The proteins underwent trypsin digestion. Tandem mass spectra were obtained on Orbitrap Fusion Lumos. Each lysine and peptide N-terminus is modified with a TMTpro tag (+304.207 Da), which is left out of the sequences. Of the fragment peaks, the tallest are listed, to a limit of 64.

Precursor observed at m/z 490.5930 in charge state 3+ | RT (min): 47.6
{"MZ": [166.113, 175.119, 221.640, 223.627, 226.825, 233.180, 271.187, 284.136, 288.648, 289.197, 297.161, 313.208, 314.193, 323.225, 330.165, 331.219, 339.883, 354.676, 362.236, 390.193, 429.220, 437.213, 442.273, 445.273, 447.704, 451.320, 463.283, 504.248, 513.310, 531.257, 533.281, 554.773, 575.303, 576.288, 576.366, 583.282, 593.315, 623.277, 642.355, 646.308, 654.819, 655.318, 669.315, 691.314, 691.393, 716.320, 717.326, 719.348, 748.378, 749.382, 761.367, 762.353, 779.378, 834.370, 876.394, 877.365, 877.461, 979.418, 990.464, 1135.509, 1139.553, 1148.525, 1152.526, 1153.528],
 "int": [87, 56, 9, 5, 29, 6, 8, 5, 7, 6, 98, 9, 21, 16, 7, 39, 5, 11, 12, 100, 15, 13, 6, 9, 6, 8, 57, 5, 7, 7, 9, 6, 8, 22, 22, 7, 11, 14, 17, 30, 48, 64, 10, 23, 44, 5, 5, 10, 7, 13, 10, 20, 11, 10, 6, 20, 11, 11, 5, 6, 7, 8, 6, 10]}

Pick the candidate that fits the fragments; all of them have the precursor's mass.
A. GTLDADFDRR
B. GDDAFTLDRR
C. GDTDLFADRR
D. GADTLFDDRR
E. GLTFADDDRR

The peptide is GTLDADFDRR (A). Matched b and y ion counts: 18 for A, 7 for B, 7 for C, 8 for D and 9 for E.

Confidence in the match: very strong, 99%
Assigned peaks:
ion	m/z
y6++	390.193
y4++	297.161
y2++	166.113
b2+	463.283
y1+	175.119
b4+	691.393
y2+	331.219
y5-NH3+	691.314
b3+	576.366
y4-NH3+	576.288
y2-NH3+	314.193
y6-NH3+	762.353
y3-NH3+	429.220
b1+	362.236
y6+	779.378
y5++	354.676
b6+	877.461
y4+	593.315
y6-H2O+	761.367
y2-H2O+	313.208
b2-H2O+	445.273
y4-H2O+	575.303
b8+	1139.553
internal-TLD	330.165
y4-NH3++	288.648
y7-H2O+	876.394
y9++	554.773
y7++	447.704
y8-NH3+	990.464
y3++	223.627
y8++	504.248